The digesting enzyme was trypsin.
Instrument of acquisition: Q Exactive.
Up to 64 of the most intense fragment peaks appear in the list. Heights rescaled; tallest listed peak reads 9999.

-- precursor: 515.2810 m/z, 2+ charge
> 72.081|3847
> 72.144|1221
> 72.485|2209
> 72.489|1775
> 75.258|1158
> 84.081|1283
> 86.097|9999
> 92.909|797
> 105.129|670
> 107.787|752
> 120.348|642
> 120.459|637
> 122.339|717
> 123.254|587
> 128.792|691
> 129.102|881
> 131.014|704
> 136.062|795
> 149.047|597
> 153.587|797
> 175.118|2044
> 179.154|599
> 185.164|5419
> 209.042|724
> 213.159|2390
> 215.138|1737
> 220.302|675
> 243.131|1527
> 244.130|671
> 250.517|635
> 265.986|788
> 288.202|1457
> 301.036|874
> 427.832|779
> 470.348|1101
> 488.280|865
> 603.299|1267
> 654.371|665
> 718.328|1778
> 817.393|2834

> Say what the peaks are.
y(1) 175.118, y(2) 288.202, y(4) 488.280, y(6) 718.328, y(7) 817.393, b(2) 213.159, a(2) 185.164, EI-CO internal 215.138, EI internal 243.131, imm(V) 72.081, imm(L/I) 86.097

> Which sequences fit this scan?
LVVDDAEIR
Confidence in the match: 99%
Next best: none found

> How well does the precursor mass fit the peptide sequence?
m/z calculated: 515.2824. Resulting error: -2.7 ppm.